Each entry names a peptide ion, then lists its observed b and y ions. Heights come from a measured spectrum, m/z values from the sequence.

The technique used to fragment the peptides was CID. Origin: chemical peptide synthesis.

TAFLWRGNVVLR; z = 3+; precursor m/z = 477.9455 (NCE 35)
173.092 | 52 "b2" / 175.119 | 1 "y1" / 194.139 | 1 "y3(2+)" / 243.674 | 1 "y4(2+)" / 288.203 | 3 "y2" / 300.695 | 1 "y5(2+)"
320.160 | 33 "b3" / 329.206 | 1 "y6(2+)" / 387.271 | 14 "y3" / 388.216 | 13 "b6(2+)" / 407.256 | 16 "y7(2+)" / 416.727 | 2 "b7(2+)"
433.245 | 25 "b4" / 486.340 | 3 "y4" / 500.296 | 100 "y8(2+)" / 523.283 | 11 "b9(2+)" / 556.838 | 90 "y9(2+)" / 572.817 | 2 "b10(2+)"
600.383 | 2 "y5" / 619.324 | 3 "b5" / 657.404 | 7 "y6" / 665.891 | 16 "y11(2+)" / 775.425 | 1 "b6" / 832.446 | 1 "b7"
946.489 | 1 "b8" / 1045.558 | 1 "b9"

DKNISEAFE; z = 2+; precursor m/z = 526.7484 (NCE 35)
148.060 | 2 "y1" / 236.132 | 1 "b4(2+)" / 244.129 | 7 "b2" / 295.129 | 67 "y2" / 344.169 | 1 "b6(2+)" / 358.172 | 3 "b3"
366.166 | 35 "y3" / 379.688 | 4 "b7(2+)" / 453.222 | 37 "b8(2+)" / 469.235 | 2 "y8(2+)" / 471.256 | 87 "b4" / 495.209 | 42 "y4"
558.288 | 40 "b5" / 582.241 | 94 "y5" / 687.331 | 60 "b6" / 695.325 | 6 "y6" / 758.368 | 89 "b7" / 809.368 | 21 "y7"
905.436 | 100 "b8" / 937.463 | 1 "y8"

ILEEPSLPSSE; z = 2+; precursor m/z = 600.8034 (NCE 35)
227.175 | 5 "b2" / 235.092 | 2 "y2" / 322.124 | 1 "y3" / 356.218 | 4 "b3" / 419.177 | 82 "y4" / 485.261 | 20 "b4"
532.261 | 3 "y5" / 582.313 | 31 "b5" / 619.293 | 1 "y6" / 669.345 | 3 "b6" / 716.346 | 26 "y7" / 782.429 | 100 "b7"
845.389 | 4 "y8" / 879.482 | 1 "b8" / 966.514 | 4 "b9" / 974.431 | 8 "y9" / 1053.546 | 4 "b10" / 1087.515 | 1 "y10"

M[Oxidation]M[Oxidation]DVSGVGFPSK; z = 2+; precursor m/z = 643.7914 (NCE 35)
234.145 | 6 "y2" / 295.078 | 13 "b2" / 331.198 | 100 "y3" / 346.192 | 6 "y7(2+)" / 410.105 | 16 "b3" / 439.243 | 1 "y9(2+)"
478.266 | 16 "y4" / 496.756 | 1 "y10(2+)" / 509.173 | 38 "b4" / 535.287 | 64 "y5" / 570.274 | 2 "y11(2+)" / 596.205 | 10 "b5"
634.356 | 29 "y6" / 653.227 | 2 "b6" / 691.377 | 32 "y7" / 752.295 | 21 "b7" / 778.409 | 94 "y8" / 809.317 | 9 "b8"
877.478 | 28 "y9" / 956.385 | 67 "b9" / 992.505 | 43 "y10" / 1053.438 | 3 "b10" / 1139.540 | 3 "y11" / 1140.470 | 4 "b11"

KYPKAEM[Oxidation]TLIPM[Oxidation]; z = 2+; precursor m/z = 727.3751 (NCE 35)
263.106 | 52 "y2" / 292.166 | 2 "b2" / 359.200 | 1 "b6(2+)" / 376.190 | 4 "y3" / 389.218 | 1 "b3" / 483.242 | 1 "b8(2+)"
489.274 | 1 "y4" / 517.313 | 1 "b4" / 533.270 | 1 "y9(2+)" / 588.350 | 3 "b5" / 590.322 | 1 "y5" / 596.326 | 5 "b10(2+)"
644.852 | 7 "b11(2+)" / 663.328 | 12 "y11(2+)" / 717.393 | 2 "b6" / 737.357 | 1 "y6" / 864.428 | 1 "b7" / 866.400 | 1 "y7"
937.437 | 1 "y8" / 965.476 | 1 "b8" / 1065.532 | 1 "y9" / 1078.560 | 7 "b9" / 1162.585 | 6 "y10" / 1191.644 | 100 "b10"
1288.697 | 2 "b11" / 1325.648 | 2 "y11"

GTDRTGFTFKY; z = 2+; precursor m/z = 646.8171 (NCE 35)
182.081 | 1 "y1" / 266.130 | 1 "b5(2+)" / 274.103 | 1 "b3" / 310.176 | 12 "y2" / 353.184 | 1 "y5(2+)" / 368.175 | 1 "b7(2+)"
418.698 | 1 "b8(2+)" / 430.204 | 4 "b4" / 432.219 | 1 "y7(2+)" / 457.245 | 5 "y3" / 492.233 | 1 "b9(2+)" / 510.269 | 14 "y8(2+)"
531.252 | 3 "b5" / 556.280 | 9 "b10(2+)" / 558.292 | 5 "y4" / 567.783 | 2 "y9(2+)" / 588.274 | 4 "b6" / 618.306 | 6 "y10(2+)"
705.361 | 1 "y5" / 735.342 | 21 "b7" / 762.382 | 2 "y6" / 836.390 | 30 "b8" / 863.430 | 2 "y7" / 983.458 | 100 "b9"
1019.531 | 1 "y8" / 1111.553 | 7 "b10" / 1134.558 | 1 "y9"

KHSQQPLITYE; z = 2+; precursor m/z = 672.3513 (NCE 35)
266.161 | 5 "b2" / 305.159 | 1 "b5(2+)" / 311.124 | 21 "y2" / 353.193 | 1 "b3" / 410.227 | 2 "b7(2+)" / 412.171 | 20 "y3"
466.769 | 8 "b8(2+)" / 481.252 | 5 "b4" / 517.293 | 24 "b9(2+)" / 525.255 | 10 "y4" / 598.825 | 84 "b10(2+)" / 608.304 | 2 "y10(2+)"
609.310 | 26 "b5" / 638.340 | 1 "y5" / 706.363 | 1 "b6" / 735.392 | 32 "y6" / 819.447 | 19 "b7" / 863.451 | 5 "y7"
932.531 | 100 "b8" / 991.509 | 3 "y8" / 1033.579 | 33 "b9" / 1078.542 | 7 "y9" / 1196.642 | 2 "b10" / 1215.600 | 1 "y10"

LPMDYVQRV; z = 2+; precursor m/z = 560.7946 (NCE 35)
211.144 | 4 "b2" / 251.161 | 1 "y4(2+)" / 274.187 | 3 "y2" / 342.185 | 1 "b3" / 390.206 | 1 "y6(2+)" / 402.246 | 8 "y3"
455.726 | 4 "y7(2+)" / 457.212 | 7 "b4" / 501.314 | 14 "y4" / 502.255 | 16 "b8(2+)" / 504.253 | 100 "y8(2+)" / 620.275 | 3 "b5"
664.378 | 12 "y5" / 719.343 | 2 "b6" / 779.405 | 18 "y6" / 847.402 | 2 "b7" / 910.445 | 18 "y7" / 1003.503 | 1 "b8"
1007.498 | 3 "y8"

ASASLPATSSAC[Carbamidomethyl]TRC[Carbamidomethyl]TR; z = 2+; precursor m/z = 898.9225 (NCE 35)
276.167 | 5 "y2" / 317.146 | 4 "b4" / 430.230 | 10 "b5" / 436.197 | 13 "y3" / 506.227 | 7 "y8(2+)" / 527.282 | 3 "b6"
549.743 | 3 "y9(2+)" / 592.298 | 6 "y4" / 598.320 | 1 "b7" / 600.266 | 9 "y10(2+)" / 635.785 | 6 "y11(2+)" / 681.328 | 6 "b14(2+)"
684.311 | 57 "y12(2+)" / 693.346 | 8 "y5" / 699.367 | 8 "b8" / 740.853 | 10 "y13(2+)" / 761.343 | 6 "b15(2+)" / 784.369 | 24 "y14(2+)"
786.399 | 48 "b9" / 819.888 | 20 "y15(2+)" / 853.377 | 100 "y6" / 863.404 | 66 "y16(2+)" / 924.414 | 5 "y7" / 944.468 | 1 "b11"
1011.446 | 3 "y8" / 1098.478 | 3 "y9" / 1199.526 | 6 "y10" / 1205.547 | 2 "b13" / 1270.563 | 2 "y11" / 1367.615 | 20 "y12"
1521.678 | 3 "b15" / 1622.726 | 17 "b16"

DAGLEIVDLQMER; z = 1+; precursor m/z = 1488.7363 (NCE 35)
486.219 | 1 "b5" / 563.261 | 1 "y4" / 599.304 | 1 "b6" / 676.345 | 46 "y5" / 698.372 | 1 "b7" / 791.372 | 2 "y6"
813.399 | 1 "b8" / 890.440 | 1 "y7" / 926.483 | 2 "b9" / 1003.524 | 15 "y8" / 1054.542 | 1 "b10" / 1132.567 | 1 "y9"
1185.582 | 1 "b11" / 1245.651 | 1 "y10" / 1302.672 | 9 "y11" / 1314.625 | 1 "b12" / 1373.709 | 100 "y12"

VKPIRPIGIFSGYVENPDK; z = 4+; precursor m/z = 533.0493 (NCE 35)
180.100 | 1 "y3(2+)" / 219.657 | 1 "b4(2+)" / 228.171 | 2 "b2" / 231.159 | 1 "b6(3+)" / 237.121 | 1 "y4(2+)" / 262.140 | 1 "y2"
301.643 | 3 "y5(2+)" / 325.223 | 1 "b3" / 325.555 | 1 "b9(3+)" / 351.177 | 23 "y6(2+)" / 359.193 | 8 "y3" / 403.589 | 2 "b11(3+)"
422.596 | 1 "b12(3+)" / 431.287 | 1 "b8(2+)" / 432.709 | 7 "y7(2+)" / 438.307 | 1 "b4" / 461.219 | 4 "y8(2+)" / 473.235 | 15 "y4"
476.950 | 14 "b13(3+)" / 487.829 | 4 "b9(2+)" / 504.735 | 7 "y9(2+)" / 552.987 | 10 "b15(3+)" / 561.363 | 6 "b10(2+)" / 564.630 | 1 "y15(3+)"
578.269 | 1 "y10(2+)" / 591.002 | 7 "b16(3+)" / 594.409 | 1 "b5" / 602.278 | 38 "y5" / 602.325 | 38 "y16(3+)" / 604.879 | 5 "b11(2+)"
623.352 | 1 "b17(3+)" / 633.390 | 40 "b12(2+)" / 634.676 | 8 "y17(3+)" / 634.812 | 8 "y11(2+)" / 661.695 | 2 "b18(3+)" / 663.322 | 1 "y12(2+)"
677.374 | 3 "y18(3+)" / 691.461 | 2 "b6" / 701.346 | 26 "y6" / 714.922 | 100 "b13(2+)" / 764.456 | 14 "b14(2+)" / 804.545 | 1 "b7"
828.977 | 3 "b15(2+)" / 846.441 | 1 "y15(2+)" / 861.567 | 1 "b8" / 864.410 | 3 "y7" / 921.431 | 1 "y8" / 934.525 | 1 "b17(2+)"
951.510 | 1 "y17(2+)" / 974.651 | 1 "b9" / 1008.463 | 1 "y9"

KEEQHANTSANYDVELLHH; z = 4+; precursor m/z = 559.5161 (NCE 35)
156.077 | 1 "y1" / 194.097 | 1 "b3(2+)" / 203.614 | 1 "y3(2+)" / 216.787 | 1 "y5(3+)" / 218.106 | 1 "b5(3+)" / 249.810 | 1 "y6(3+)"
258.127 | 1 "b4(2+)" / 258.145 | 1 "b2" / 260.156 | 2 "y4(2+)" / 279.800 | 1 "b7(3+)" / 288.152 | 1 "y7(3+)" / 293.136 | 4 "y2"
313.482 | 1 "b8(3+)" / 324.677 | 3 "y5(2+)" / 326.656 | 4 "b5(2+)" / 342.493 | 1 "b9(3+)" / 342.507 | 1 "y8(3+)" / 362.175 | 5 "b6(2+)"
366.172 | 1 "b10(3+)" / 374.211 | 17 "y6(2+)" / 387.187 | 2 "b3" / 404.186 | 1 "b11(3+)" / 404.200 | 1 "y10(3+)" / 406.220 | 13 "y3"
419.196 | 3 "b7(2+)" / 431.725 | 5 "y7(2+)" / 458.541 | 3 "b12(3+)" / 466.893 | 1 "y12(3+)" / 469.720 | 3 "b8(2+)" / 496.883 | 6 "b13(3+)"
513.236 | 11 "b9(2+)" / 513.256 | 11 "y8(2+)" / 515.246 | 2 "b4" / 519.304 | 25 "y4" / 529.906 | 3 "b14(3+)" / 548.755 | 7 "b10(2+)"
570.278 | 2 "y9(2+)" / 572.920 | 2 "b15(3+)" / 574.273 | 1 "y15(3+)" / 605.776 | 63 "b11(2+)" / 605.796 | 63 "y10(2+)" / 648.310 | 40 "b17(3+)"
648.346 | 40 "y5" / 649.312 | 20 "y11(2+)" / 652.305 | 5 "b5" / 659.973 | 3 "y17(3+)" / 687.308 | 17 "b12(2+)" / 693.996 | 13 "b18(3+)"
699.836 | 3 "y12(2+)" / 702.987 | 18 "y18(3+)" / 723.342 | 1 "b6" / 744.821 | 100 "b13(2+)" / 747.415 | 19 "y6" / 756.857 | 11 "y13(2+)"
792.376 | 4 "y14(2+)" / 794.355 | 19 "b14(2+)" / 837.385 | 1 "b7" / 858.877 | 23 "b15(2+)" / 862.442 | 9 "y7" / 915.419 | 5 "b16(2+)"
924.935 | 1 "y16(2+)" / 938.433 | 1 "b8" / 971.961 | 4 "b17(2+)" / 989.456 | 1 "y17(2+)" / 1025.465 | 1 "b9" / 1025.505 | 1 "y8"
1096.502 | 1 "b10" / 1139.548 | 1 "y9" / 1210.545 | 1 "b11" / 1210.585 | 1 "y10" / 1297.617 | 1 "y11" / 1488.635 | 1 "b13"